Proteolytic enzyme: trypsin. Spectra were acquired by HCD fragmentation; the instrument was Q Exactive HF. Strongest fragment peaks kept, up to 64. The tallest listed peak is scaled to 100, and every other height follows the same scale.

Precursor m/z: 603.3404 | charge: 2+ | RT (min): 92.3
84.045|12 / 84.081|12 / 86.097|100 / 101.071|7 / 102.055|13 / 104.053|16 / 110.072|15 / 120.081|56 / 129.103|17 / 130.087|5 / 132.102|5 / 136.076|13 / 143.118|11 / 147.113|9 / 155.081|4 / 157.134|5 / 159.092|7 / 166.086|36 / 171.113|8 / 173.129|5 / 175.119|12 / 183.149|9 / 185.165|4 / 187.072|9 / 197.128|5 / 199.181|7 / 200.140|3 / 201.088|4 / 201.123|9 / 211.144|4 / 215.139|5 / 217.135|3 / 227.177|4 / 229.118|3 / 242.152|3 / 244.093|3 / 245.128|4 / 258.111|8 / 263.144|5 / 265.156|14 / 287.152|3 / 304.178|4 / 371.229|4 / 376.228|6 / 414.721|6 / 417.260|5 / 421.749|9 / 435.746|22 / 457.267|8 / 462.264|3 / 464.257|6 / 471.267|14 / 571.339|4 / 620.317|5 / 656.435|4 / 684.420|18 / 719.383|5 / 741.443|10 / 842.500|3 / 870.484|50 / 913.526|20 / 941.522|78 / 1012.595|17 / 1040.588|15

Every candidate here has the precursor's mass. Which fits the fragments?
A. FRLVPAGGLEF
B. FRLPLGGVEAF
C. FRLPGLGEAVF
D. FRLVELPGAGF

FRLPGLGEAVF (C). Matched b and y ions stand at 7 for A, 7 for B, 13 for C and 4 for D.

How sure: secure
Peaks accounted for:
84.045	imm. E-H2O
86.097	imm. L/I
102.055	imm. E
120.081	imm. F
143.118	int GL-CO
155.081	int PG
166.086	y1
171.113	int GL
183.149	int LP-CO
187.072	int GE
201.088	int EA
211.144	int LP
258.111	int GEA
265.156	y2
287.152	b2-NH3
304.178	b2
371.229	b7²⁺
417.260	b3
435.746	b8²⁺
462.264	b9-H2O²⁺
471.267	b9²⁺
571.339	b5
684.420	b6
741.443	b7
870.484	b8
913.526	a9
941.522	b9
1012.595	a10
1040.588	b10